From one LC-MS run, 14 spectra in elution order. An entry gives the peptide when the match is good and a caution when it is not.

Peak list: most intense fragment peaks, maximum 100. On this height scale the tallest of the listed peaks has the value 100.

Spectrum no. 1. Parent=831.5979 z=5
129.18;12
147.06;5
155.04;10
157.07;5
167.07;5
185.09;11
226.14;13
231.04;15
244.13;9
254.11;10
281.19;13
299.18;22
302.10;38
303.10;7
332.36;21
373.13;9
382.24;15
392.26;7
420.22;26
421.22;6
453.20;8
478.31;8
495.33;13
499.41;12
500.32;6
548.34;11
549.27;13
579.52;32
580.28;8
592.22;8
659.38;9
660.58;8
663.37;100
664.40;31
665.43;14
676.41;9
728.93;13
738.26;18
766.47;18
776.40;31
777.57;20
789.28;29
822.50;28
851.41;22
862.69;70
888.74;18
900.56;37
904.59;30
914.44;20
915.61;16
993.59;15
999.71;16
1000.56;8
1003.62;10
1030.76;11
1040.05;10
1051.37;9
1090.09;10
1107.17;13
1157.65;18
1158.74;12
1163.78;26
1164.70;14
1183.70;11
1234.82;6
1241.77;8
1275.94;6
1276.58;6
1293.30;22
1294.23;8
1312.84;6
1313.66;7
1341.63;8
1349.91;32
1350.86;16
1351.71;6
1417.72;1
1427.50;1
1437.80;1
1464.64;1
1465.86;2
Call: DDAAPNLHSEARQHEHGTNQSSVCLPSN(deam)PGVQLPAGGHPK
Certainty: 0.30
Other candidates: DDAAPN(deam)LHSEARQHEHGTNQSSVCLPSNPGVQLPAGGHPK [0.20]; DDAAPNLHSEARQHEHGTNQSSVCLPSNPGVQLPAGGHPK as its M+1 isotope [0.15]; DDAAPNLHSEARQ(deam)HEHGTNQSSVCLPSNPGVQLPAGGHPK [0.05]
Labelled peaks (best match):
663.37: y7
862.69: b24+++
302.10: b3
900.56: b25+++
579.52: y12++
1349.91: b25++
776.40: y8
664.40: y7 M+1
904.59: y9
420.22: y4-H2O
1293.30: b24++
332.36: y7++
777.57: y8 M+1
1157.65: y12
231.04: b2
226.14: y2-H2O
728.93: y15++
549.27: y6-NH3
495.33: y5
129.18: y1-H2O
1158.74: y12 M+1
548.34: y6-H2O
1003.62: y10
244.13: y2
1051.37: b30+++
373.13: b4
1241.77: b23++
147.06: y1

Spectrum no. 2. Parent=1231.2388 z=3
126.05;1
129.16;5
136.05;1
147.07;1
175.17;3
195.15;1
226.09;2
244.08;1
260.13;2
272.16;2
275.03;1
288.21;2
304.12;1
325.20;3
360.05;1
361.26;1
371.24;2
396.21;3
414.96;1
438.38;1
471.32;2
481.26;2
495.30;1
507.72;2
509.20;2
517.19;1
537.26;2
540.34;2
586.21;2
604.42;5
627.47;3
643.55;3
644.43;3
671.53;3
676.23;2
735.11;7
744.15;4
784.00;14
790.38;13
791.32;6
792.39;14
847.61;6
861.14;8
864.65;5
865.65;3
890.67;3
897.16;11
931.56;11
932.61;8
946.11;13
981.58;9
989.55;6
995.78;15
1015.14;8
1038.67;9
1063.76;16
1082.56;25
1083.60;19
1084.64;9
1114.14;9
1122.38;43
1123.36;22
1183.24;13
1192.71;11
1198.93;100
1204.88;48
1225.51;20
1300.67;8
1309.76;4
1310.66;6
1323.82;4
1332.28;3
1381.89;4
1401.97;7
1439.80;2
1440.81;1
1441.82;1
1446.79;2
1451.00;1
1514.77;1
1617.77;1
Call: GHWRWS(ph)PEHNAQPQVALSTEAPSNPDDSKELK
Certainty: 0.90
Elemental formula: C157H236N47O55P
Monoisotopic mass: 3690.6853 Da
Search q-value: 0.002
Labelled peaks:
1198.93: precursor-H3PO4+++
1063.76: y20++
784.00: b12++
792.39: b6-H3PO4
946.11: b15++
1183.24: b21-H3PO4++
931.56: y8
897.16: b15-H3PO4++
981.58: b16++
1300.67: y12
1015.14: y19++
735.11: b12-H3PO4++
1401.97: y26++
847.61: b14-H3PO4++
604.42: y5
129.16: y1-H2O
1332.28: b24-H3PO4++
627.47: b9++
537.26: b4

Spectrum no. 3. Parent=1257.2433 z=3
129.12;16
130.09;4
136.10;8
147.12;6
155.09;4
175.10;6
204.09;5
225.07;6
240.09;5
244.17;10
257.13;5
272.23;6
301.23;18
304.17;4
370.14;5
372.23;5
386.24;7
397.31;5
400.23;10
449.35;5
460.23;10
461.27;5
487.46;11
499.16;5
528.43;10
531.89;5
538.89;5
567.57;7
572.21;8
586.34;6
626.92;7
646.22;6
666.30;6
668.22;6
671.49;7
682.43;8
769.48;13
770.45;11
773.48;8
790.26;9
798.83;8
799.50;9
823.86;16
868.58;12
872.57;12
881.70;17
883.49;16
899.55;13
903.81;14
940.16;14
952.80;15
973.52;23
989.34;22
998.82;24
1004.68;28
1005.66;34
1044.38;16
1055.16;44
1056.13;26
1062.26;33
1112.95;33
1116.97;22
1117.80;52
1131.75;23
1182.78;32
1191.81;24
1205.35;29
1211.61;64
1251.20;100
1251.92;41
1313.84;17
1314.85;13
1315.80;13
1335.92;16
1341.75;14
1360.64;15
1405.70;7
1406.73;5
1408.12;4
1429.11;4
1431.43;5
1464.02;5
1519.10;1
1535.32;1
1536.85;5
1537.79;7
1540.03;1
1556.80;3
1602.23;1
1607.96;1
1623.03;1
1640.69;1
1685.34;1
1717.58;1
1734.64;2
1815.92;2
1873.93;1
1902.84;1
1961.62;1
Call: HSVSNGPRSDLIEDEELEDTGKGSEDEWEQVGPK as its M+1 isotope
Certainty: 0.98
Elemental formula: C157H242N44O64
Monoisotopic mass: 3767.7034 Da
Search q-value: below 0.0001
Labelled peaks:
1251.20: precursor-H2O+++
1211.61: y33+++
1062.26: b19++
1112.95: b20++
1205.35: b22++
1004.68: b18++
1131.75: y20++
301.23: y3
881.70: y16++
883.49: b16++
129.12: y1-H2O
823.86: y15++
1360.64: y12
1341.75: b25++
940.16: b17++
244.17: y2
528.43: y5
400.23: y4
773.48: y14++
225.07: b2
147.12: y1
1536.85: y27-H2O++
1464.02: b27++
1556.80: b28++

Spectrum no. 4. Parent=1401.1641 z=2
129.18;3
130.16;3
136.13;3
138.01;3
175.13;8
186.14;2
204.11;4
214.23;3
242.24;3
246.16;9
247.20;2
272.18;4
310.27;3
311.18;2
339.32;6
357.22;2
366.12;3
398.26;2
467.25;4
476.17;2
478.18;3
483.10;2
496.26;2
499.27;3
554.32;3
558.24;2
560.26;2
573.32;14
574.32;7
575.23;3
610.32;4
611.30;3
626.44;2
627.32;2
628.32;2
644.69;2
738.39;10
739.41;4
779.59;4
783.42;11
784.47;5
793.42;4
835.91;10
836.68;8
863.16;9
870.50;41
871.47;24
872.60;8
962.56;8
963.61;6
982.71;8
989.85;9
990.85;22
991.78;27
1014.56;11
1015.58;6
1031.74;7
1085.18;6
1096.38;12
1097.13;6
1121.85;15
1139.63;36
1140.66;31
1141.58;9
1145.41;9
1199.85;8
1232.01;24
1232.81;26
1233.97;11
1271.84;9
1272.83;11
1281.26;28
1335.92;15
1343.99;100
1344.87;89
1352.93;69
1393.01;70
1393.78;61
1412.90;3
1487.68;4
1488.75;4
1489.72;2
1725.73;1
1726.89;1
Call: QIPSSPLQQPAS(ph)PNHPGDSPLPTEAR
Certainty: 0.65
Labelled peaks:
1393.01: precursor-NH3++
870.50: y8
1139.63: y11
1140.66: y11 M+1
871.47: y8 M+1
1232.01: y23++ or y24-H3PO4++
990.85: y19-H3PO4++
573.32: y5
1096.38: y21-H3PO4++ or y20++
783.42: y7
246.16: y2
863.16: y17-H3PO4++ or y16++
1271.84: y24-H2O++
1145.41: y21++
175.13: y1
962.56: b9-NH3
574.32: y5 M+1
339.32: b3
784.47: y7 M+1
610.32: b6
1488.75: y14 M+1
1487.68: y14
214.23: a2
242.24: b2
496.26: b5-NH3
357.22: y3-H2O
398.26: a4
476.17: y4

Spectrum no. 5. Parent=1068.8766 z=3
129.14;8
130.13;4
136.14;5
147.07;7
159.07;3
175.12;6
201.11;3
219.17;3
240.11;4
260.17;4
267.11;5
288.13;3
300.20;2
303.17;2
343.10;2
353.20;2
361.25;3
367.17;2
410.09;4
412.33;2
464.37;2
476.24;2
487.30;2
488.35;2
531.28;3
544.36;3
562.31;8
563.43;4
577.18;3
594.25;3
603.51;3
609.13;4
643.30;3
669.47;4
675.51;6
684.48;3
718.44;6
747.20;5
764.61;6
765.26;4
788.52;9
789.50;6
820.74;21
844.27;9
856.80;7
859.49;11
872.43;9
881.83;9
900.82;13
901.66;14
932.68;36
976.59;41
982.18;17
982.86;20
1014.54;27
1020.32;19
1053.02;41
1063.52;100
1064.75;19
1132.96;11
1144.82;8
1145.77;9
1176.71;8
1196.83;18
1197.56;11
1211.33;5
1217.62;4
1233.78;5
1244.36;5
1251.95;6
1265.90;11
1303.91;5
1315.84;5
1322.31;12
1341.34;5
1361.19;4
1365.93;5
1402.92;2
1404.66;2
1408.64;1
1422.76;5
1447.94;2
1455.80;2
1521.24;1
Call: YMDLAENARFEREQ(deam)LLGVQQHLSNTLK
Certainty: 0.40
Other candidates: YMDLAENARFEREQLLGVQ(deam)QHLSNTLK [0.20]; YMDLAEN(deam)ARFEREQLLGVQQHLSNTLK [0.10]; YMDLAENARFEREQLLGVQQ(deam)HLSNTLK [0.05]
Labelled peaks (best match):
976.59: b25-H2O+++
932.68: y24+++
982.86: b25+++ or b16-NH3++
1020.32: b26+++
1196.83: b20++
982.18: b16-H2O++
1322.31: b22++
1265.90: b21++
1132.96: b19++
881.83: b22+++
844.27: b21+++
562.31: y5
129.14: y1-H2O
147.07: y1
675.51: y6
267.11: a2
1365.93: b23++
1422.76: b24++
669.47: y12++
410.09: b3
563.43: y5 M+1
260.17: y2
361.25: y3
594.25: b5
544.36: y5-H2O

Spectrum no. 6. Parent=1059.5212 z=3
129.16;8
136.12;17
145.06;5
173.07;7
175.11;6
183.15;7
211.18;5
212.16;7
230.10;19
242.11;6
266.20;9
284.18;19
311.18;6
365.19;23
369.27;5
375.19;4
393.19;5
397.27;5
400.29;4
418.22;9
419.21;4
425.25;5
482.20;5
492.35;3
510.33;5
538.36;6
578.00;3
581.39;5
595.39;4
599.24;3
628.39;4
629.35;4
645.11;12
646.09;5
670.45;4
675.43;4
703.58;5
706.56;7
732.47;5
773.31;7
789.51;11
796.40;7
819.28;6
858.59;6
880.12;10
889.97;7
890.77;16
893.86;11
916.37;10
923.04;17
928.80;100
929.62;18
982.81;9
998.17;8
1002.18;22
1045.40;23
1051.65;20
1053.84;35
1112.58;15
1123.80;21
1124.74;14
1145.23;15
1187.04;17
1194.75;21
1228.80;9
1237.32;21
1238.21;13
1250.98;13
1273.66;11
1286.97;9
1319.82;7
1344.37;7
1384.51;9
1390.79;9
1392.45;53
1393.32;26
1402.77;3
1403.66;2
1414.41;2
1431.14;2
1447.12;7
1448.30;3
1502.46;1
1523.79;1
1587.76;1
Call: TAGYPNVNIHN(deam)FTTSWRDGMAFNALIHK
Certainty: 0.30
Other candidates: TAGYPNVNIHNFTTSWRDGMAFN(deam)ALIHK [0.20]; TAGYPNVN(deam)IHNFTTSWRDGMAFNALIHK [0.20]; TAGYPNVNIHNFTTSWRDGMAFNALIHK as its M+1 isotope [0.10]
Labelled peaks (best match):
928.80: y24+++
1392.45: y24++
1053.84: precursor-H2O+++
365.19: a4
1002.18: y26+++
1123.80: b20-H2O++ or y19++
284.18: y2
230.10: b3
136.12: imm(Y)
893.86: b16-H2O++
1390.79: b25++
1286.97: y22++
266.20: y2-H2O
1228.80: y21-H2O++
998.17: y17++
129.16: y1-H2O
1447.12: b26++
173.07: b2
1344.37: y23++
212.16: b3-H2O
858.59: y22+++
393.19: b4
145.06: a2
397.27: y3
581.39: y5
510.33: y4
375.19: b4-H2O
492.35: y4-H2O

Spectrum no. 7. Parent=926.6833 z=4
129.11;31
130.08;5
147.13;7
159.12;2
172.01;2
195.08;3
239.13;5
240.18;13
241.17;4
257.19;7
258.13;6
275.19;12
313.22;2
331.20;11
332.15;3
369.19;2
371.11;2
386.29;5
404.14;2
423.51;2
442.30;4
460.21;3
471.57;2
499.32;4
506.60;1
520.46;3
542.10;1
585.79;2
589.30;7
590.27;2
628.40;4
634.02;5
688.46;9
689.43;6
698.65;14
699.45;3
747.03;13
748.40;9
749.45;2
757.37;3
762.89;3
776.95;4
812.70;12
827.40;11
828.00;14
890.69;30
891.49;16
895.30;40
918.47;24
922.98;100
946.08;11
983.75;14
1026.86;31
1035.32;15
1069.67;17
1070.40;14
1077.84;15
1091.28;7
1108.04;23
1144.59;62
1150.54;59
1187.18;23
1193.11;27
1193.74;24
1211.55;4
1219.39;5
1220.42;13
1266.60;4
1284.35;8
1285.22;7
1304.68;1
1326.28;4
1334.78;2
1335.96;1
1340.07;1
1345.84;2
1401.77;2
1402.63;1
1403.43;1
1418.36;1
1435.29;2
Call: NGSFWRPPPLNPYLHGMSEEQ(deam)ETEAFVEEPSK
Certainty: 0.35
Other candidates: NGSFWRPPPLNPYLHGMSEEQETEAFVEEPSK as its M+1 isotope [0.20]; NGSFWRPPPLN(deam)PYLHGMSEEQETEAFVEEPSK [0.15]
Labelled peaks (best match):
1026.86: b18++
129.11: y1-H2O
890.69: b23+++
1035.32: y9
1220.42: b21++
331.20: y3
827.40: b7-H2O
688.46: y6
748.40: b6
589.30: y5
147.13: y1
1091.28: b19++
1219.39: y21++
1266.60: b11
1326.28: b23-H2O++
442.30: y4-H2O
460.21: y4
520.46: b9++
172.01: b2
749.45: b6 M+1
159.12: imm(W)
590.27: y5 M+1

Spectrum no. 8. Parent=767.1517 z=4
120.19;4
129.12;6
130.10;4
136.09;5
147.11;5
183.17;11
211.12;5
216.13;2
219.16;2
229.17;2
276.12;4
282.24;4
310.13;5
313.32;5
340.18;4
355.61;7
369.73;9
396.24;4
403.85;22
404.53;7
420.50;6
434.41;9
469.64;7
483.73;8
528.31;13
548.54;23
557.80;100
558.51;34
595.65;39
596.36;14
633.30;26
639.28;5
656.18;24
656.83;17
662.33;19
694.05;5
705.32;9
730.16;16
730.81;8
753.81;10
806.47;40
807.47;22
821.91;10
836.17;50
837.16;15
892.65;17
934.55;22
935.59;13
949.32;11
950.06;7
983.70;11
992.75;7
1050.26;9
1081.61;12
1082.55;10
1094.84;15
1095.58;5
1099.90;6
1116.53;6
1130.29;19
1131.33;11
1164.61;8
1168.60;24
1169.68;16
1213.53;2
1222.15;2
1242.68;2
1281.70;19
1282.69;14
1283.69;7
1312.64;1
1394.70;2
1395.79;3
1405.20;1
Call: RGEGKPLEVFQYEHILSFGAPLANTYK as its M+1 isotope
Certainty: 0.50
Other candidates: RGEGKPLEVFQ(deam)YEHILSFGAPLANTYK [0.35]
Labelled peaks (best match):
557.80: b14+++ or b10++
836.17: b14++
806.47: y7
595.65: b15+++
633.30: b16+++
1168.60: y11
403.85: y7++
807.47: y7 M+1
934.55: y9
1130.29: b20++
662.33: b17+++
1281.70: y12
892.65: b15++
730.16: b19+++
1169.68: y11 M+1
1094.84: b19++
1282.69: y12 M+1
596.36: y5
935.59: y9 M+1
528.31: b5
1081.61: y10
949.32: b16++
983.70: b17-H2O++
1082.55: y10 M+1
753.81: b20+++
821.91: y15-H2O++
434.41: b8++
1050.26: y18++
369.73: b7++
483.73: b9++
992.75: b17++
147.11: y1
310.13: y2
136.09: imm(Y)
313.32: b6++
1095.58: b10-H2O
120.19: imm(F)
1394.70: y13

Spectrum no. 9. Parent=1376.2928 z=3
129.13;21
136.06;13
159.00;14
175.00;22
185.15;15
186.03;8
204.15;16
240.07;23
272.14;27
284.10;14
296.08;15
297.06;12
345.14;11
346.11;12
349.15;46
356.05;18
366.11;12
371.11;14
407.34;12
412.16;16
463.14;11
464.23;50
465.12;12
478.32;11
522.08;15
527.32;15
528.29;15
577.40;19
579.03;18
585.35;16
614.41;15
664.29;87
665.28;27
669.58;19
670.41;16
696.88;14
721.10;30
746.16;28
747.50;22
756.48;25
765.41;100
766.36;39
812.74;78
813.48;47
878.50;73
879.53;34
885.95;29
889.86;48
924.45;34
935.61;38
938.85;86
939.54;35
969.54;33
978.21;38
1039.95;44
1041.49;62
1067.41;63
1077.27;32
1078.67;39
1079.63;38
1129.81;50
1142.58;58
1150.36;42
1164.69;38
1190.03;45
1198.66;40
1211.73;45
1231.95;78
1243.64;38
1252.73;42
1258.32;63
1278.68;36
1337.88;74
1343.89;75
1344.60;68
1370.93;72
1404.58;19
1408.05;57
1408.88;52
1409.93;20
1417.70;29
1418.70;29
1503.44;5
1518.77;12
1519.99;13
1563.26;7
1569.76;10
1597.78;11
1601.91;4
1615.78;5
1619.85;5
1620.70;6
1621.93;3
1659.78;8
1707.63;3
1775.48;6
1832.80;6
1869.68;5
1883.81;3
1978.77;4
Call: STS(ph)PETKHSEFLSIAGTTTSDYSTTSSTTYLTSLDSSR
Certainty: 0.40
Other candidates: S(ph)TSPETKHSEFLSIAGTTTSDYSTTSSTTYLTSLDSSR [0.15]; STSPETKHSEFLS(ph)IAGTTTSDYSTTSSTTYLTSLDSSR [0.10]; STSPETKHSEFLSIAGTTTS(ph)DYSTTSSTTYLTSLDSSR [0.05]
Labelled peaks (best match):
765.41: y7
664.29: y6
1343.89: precursor-H3PO4+++
878.50: y8
1258.32: y35+++
1041.49: y9
1142.58: y10
1129.81: b21++
464.23: y4
349.15: y3
766.36: y7 M+1
978.21: b18++
1243.64: y11
935.61: y17++
879.53: y8 M+1
1417.70: y13
1418.70: y13 M+1
665.28: y6 M+1
756.48: b13++
175.00: y1 or y3++
577.40: y5
356.05: b3
585.35: b6-H3PO4
136.06: imm(Y)
1518.77: y14
465.12: y4 M+1
1597.78: b15-H3PO4
1832.80: b34++
1619.85: y15
1869.68: y17
1601.91: y15-H2O

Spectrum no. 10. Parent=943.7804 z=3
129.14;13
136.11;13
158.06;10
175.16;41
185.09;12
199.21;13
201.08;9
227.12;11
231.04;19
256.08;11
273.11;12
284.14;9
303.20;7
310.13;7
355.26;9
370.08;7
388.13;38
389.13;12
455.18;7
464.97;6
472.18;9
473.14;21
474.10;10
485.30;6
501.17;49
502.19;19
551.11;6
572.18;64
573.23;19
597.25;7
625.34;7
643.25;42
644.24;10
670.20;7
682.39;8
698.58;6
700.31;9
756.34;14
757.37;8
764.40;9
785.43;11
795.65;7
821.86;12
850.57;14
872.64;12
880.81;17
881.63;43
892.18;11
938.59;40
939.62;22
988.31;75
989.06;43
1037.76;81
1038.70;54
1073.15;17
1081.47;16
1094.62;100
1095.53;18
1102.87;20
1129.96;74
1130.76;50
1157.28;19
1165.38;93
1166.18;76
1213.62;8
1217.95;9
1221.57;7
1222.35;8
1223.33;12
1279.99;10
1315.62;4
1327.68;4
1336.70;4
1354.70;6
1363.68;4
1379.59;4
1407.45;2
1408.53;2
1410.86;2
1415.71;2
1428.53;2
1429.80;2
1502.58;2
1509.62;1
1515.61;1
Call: none found

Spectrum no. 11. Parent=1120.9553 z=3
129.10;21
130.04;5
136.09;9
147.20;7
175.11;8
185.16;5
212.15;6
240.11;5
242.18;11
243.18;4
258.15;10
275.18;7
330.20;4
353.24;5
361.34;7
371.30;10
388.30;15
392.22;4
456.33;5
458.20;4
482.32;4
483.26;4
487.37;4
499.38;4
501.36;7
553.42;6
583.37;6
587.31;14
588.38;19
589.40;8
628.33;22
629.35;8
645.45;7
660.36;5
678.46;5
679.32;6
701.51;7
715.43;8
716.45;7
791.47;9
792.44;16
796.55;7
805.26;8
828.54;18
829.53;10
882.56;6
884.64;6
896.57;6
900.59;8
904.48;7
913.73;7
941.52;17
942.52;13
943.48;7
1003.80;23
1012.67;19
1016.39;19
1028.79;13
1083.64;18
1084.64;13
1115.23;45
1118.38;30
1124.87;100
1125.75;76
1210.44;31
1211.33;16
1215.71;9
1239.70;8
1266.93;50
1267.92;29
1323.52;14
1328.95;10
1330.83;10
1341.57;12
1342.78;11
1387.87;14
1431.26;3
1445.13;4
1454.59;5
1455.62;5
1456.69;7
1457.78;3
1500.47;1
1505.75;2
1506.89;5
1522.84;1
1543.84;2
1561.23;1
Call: LKETDQILAINGQVLDQ(deam)TITHQQAISILQK
Certainty: 0.35
Other candidates: LKETDQILAINGQVLDQTITHQQAISILQK as its M+1 isotope [0.35]; LKETDQILAINGQ(deam)VLDQTITHQQAISILQK [0.10]
Labelled peaks (best match):
1266.93: y11
1115.23: precursor-H2O+++
1210.44: y22++
1118.38: y20++
1267.92: y11 M+1
129.10: y1-H2O
588.38: y5
1012.67: b9
828.54: b7
1083.64: y29+++
941.52: b8
388.30: y3
587.31: b5
1028.79: y9
942.52: b8 M+1
242.18: b2
371.30: b3
258.15: y2-NH3
1330.83: b24++
829.53: b7 M+1
1239.70: b11
715.43: b6
900.59: y8
589.40: y5 M+1
275.18: y2
147.20: y1
501.36: y4
701.51: y6
882.56: y8-H2O
353.24: b3-H2O
1506.89: b14-NH3
1543.84: b28++

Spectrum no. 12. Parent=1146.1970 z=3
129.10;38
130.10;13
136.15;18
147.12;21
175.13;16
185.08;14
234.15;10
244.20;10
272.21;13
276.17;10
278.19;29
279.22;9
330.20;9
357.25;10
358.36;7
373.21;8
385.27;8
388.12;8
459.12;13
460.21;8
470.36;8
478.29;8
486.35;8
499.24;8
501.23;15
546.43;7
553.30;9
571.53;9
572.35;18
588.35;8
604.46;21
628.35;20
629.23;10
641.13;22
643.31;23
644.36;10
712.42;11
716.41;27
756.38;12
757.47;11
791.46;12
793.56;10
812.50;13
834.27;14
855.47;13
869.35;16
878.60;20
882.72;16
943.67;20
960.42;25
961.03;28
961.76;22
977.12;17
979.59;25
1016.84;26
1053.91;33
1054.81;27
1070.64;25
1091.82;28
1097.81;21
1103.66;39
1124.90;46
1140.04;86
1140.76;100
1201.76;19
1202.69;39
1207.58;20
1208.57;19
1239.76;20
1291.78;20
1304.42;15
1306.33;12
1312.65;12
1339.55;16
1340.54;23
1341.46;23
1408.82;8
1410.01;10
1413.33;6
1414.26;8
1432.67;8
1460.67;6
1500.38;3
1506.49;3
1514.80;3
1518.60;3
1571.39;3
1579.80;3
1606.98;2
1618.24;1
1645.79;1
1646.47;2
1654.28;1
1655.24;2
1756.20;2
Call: DRIGEGRACWSLGNAYTALGNHDQAM(ox)HFAEK as its M+2 isotope
Certainty: 0.80
Labelled peaks:
1103.66: b21++
129.10: y1-H2O
1053.91: b29+++
960.42: y17++ or y8-NH3
961.76: b18++
147.12: y1
628.35: b6
136.15: imm(Y)
855.47: b8
272.21: b2
756.38: a7
357.25: a3
276.17: y2
244.20: a2
629.23: b6 M+1
330.20: y3-NH3
553.30: b5-H2O
385.27: b3
1432.67: y26++
1571.39: b29-H2O++

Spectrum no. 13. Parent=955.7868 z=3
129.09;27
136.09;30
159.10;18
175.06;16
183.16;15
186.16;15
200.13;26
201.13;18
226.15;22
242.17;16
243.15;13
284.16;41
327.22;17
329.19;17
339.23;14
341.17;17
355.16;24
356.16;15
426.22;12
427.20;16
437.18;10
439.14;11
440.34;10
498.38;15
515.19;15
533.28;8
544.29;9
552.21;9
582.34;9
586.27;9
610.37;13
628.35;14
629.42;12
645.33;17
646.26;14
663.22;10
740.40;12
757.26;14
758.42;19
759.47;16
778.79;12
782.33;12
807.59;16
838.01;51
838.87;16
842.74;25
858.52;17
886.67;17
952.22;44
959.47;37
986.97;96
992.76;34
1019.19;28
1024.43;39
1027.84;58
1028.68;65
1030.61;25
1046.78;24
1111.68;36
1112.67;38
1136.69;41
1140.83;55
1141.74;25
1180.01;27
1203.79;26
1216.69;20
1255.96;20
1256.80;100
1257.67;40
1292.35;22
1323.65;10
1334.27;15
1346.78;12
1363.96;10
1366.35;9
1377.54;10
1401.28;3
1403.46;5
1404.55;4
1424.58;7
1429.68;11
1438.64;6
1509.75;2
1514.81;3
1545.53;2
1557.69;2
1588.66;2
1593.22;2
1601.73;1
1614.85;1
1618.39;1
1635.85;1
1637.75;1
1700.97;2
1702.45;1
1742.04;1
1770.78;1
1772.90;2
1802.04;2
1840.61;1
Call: AQEADAGPAPWASGPN(deam)AACELVLTTMHR
Certainty: 0.45
Labelled peaks:
1027.84: y19++
1140.83: y22++
1019.19: y19-H2O++
200.13: b2
758.42: y6
159.10: imm(W)
329.19: b3
645.33: y5
886.67: y17++
175.06: y1
807.59: y15++
183.16: b2-NH3
515.19: b5
426.22: y3-NH3
740.40: b8 or y6-H2O
586.27: b6
544.29: y4
1700.97: y16

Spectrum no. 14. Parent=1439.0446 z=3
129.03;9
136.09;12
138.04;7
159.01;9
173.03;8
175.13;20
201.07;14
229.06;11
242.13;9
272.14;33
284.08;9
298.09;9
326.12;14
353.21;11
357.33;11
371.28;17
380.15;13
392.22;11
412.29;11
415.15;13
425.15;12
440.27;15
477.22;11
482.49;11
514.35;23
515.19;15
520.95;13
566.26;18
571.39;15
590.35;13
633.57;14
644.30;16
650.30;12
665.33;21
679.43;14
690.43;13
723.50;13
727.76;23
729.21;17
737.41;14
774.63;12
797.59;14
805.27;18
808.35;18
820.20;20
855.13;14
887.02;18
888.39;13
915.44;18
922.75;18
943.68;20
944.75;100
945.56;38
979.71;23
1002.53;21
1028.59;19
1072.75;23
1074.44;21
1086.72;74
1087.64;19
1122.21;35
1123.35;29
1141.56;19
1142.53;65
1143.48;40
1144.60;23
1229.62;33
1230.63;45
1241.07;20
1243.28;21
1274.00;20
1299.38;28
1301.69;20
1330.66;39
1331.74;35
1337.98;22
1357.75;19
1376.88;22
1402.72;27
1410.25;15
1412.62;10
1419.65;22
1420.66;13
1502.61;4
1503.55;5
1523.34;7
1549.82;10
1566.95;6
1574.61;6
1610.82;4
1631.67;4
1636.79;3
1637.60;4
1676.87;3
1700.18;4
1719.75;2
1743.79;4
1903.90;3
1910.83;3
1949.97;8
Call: GGHTNVVSYLLDYPN(deam)NVLSVPTTDVSQLTSPSQDESQVPR
Certainty: 0.50
Other candidates: GGHTNVVSYLLDYPNNVLSVPTTDVSQLTSPSQDESQVPR as its M+1 isotope [0.25]; GGHTNVVSYLLDYPNN(deam)VLSVPTTDVSQLTSPSQDESQVPR [0.10]
Labelled peaks (best match):
1086.72: y20++
1142.53: y10
1143.48: y10 M+1
1330.66: y12
1331.74: y12 M+1
272.14: y2
1229.62: y11
1402.72: b13-NH3
1072.75: b20++
979.71: b18++
1419.65: b13
665.33: b7
175.13: y1
1028.59: b10
1141.56: b11
566.26: b6
915.44: b9
371.28: y3
571.39: b11++
1420.66: b13 M+1
136.09: imm(Y)
353.21: b4 or y3-H2O
284.08: b6++
1631.67: b15
1743.79: b33++

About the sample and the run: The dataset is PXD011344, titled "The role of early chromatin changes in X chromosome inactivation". Source organism: Mus musculus. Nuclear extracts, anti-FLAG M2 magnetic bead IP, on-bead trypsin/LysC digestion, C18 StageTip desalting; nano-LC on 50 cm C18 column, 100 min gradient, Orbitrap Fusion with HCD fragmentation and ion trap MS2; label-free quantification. The sample: strain: TX1072 female embryonic stem cell line or derived clone; material: embryonic stem cell nuclear extract; extract: anti-FLAG immunoprecipitation, on-bead digest. Proteins were cut into peptides with trypsin. Spectra were acquired by HCD fragmentation; the instrument was Orbitrap Fusion. MS2 resolution: low (0.5 m/z tolerance).